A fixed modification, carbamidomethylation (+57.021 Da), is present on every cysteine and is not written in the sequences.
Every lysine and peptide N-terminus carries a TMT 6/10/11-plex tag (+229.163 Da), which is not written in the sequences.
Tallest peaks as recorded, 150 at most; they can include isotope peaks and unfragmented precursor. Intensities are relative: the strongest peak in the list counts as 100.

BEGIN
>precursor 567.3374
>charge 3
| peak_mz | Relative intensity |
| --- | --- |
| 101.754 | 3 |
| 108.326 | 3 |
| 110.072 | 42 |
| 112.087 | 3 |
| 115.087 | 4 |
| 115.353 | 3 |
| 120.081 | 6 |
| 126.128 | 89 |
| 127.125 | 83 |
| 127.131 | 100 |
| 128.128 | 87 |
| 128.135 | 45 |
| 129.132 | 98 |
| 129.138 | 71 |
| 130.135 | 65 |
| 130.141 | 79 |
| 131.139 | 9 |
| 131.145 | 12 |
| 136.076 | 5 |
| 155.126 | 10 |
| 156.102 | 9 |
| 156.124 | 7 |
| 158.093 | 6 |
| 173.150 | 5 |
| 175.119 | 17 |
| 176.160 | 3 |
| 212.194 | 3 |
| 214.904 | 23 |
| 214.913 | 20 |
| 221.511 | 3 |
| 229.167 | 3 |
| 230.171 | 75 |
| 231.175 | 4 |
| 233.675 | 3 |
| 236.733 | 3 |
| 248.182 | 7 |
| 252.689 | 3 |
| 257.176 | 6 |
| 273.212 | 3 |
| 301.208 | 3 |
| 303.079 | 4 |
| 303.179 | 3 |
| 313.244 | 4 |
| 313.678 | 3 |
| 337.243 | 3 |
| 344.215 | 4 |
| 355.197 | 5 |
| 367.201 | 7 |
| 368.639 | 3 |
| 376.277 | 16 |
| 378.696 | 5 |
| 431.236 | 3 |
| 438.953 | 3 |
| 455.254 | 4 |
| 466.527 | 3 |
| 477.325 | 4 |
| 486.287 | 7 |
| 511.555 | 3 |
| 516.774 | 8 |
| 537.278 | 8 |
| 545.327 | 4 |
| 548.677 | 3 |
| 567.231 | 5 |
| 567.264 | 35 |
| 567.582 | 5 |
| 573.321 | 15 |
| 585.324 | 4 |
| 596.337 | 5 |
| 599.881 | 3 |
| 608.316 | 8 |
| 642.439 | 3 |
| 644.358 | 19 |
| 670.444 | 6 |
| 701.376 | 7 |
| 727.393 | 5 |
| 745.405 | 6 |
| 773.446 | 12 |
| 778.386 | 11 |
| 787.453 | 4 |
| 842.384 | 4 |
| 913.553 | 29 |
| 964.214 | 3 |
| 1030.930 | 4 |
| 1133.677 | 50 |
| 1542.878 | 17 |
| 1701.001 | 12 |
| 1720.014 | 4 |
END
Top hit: NKPDFYTK
ID confidence: 0.90
Not ruled out: none close
Molecular formula: C71[13C]12H129N14[15N]3O20 | Calculated monoisotopic mass: 1698.9913 Da | Precursor mass error: -0.6 ppm | Bonds covered: 4 of 7 | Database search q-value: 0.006 | From protein: Shugoshin 2 (SGO2, Q562F6)
Fragment ions: [(127.131, "reporter ion"), (129.132, "reporter ion"), (126.128, "reporter ion"), (128.128, "reporter ion"), (127.125, "reporter ion"), (130.141, "reporter ion"), (230.171, "tag ion"), (129.138, "reporter ion"), (130.135, "reporter ion"), (128.135, "reporter ion"), (913.553, "b4+"), (376.277, "y1+"), (131.145, "reporter ion"), (131.139, "reporter ion"), (120.081, "immonium F"), (136.076, "immonium Y"), (231.175, "tag ion iso1"), (344.215, "b1+"), (477.325, "y2+"), (787.453, "y4+")]

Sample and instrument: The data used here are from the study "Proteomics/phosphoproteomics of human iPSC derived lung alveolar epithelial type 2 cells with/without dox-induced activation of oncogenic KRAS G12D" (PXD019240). organism=Homo sapiens. Sample conditions: strain: iPSC line with NKX2-1 GFP and SFTPC tdTomato reporters; material: iPSC-derived alveolar epithelial type 2 cells; genotype: doxycycline-inducible KRAS G12D in AAVS1; extract: whole proteome; tmt mix: doxycycline vs vehicle. Enzyme: trypsin. Spectrometer: Q Exactive HF-X. Peaks come from MaxQuant's processed lists, in which most multiply charged fragments are given as 1+.